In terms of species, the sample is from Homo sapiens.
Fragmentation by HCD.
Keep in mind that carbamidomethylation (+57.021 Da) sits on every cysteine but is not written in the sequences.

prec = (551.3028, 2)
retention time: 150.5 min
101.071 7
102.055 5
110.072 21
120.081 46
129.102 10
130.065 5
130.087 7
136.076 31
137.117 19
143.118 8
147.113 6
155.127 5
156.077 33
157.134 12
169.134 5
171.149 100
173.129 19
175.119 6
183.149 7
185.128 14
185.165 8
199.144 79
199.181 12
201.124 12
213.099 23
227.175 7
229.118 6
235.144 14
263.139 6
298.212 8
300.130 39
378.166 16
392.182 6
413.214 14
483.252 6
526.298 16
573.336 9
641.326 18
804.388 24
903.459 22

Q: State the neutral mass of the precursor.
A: Computed: 1100.591 Da. Method: (m/z − 1.00728) × 2.

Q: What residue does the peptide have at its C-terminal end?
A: Histidine, H.

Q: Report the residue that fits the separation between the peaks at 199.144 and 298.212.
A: With a residue mass of 99.068, valine (V) matches the gap of 99.068.

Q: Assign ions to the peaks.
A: 110.07 (Imm-H) | 136.08 (Imm-Y) | 156.08 (y1+) | 171.15 (a2+) | 173.13 (int LS-CO) | 199.14 (b2+) | 199.18 (int LL-CO) | 201.12 (int LS) | 213.10 (y2+) | 227.18 (int LL) | 229.12 (int DL) | 235.14 (int VY-CO) | 263.14 (int VY) | 298.21 (b3+) | 300.13 (y3+) | 378.17 (int VYD) | 392.18 (int YDL) | 413.21 (y4+) | 526.30 (y5+) | 641.33 (y6+) | 804.39 (y7+) | 903.46 (y8+)

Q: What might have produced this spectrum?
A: VVVYDLLSGH (0.99)

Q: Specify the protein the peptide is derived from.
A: DDB1- and CUL4-associated factor 11 (DCAF11, Q8TEB1), residues 465 to 474.

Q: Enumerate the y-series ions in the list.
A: y1, y2, y3, y4, y5, y6, y7 and y8.

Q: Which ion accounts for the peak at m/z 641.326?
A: The signal at m/z 641.326 is annotated y6+: the last 6 residues (DLLSGH), charge 1+.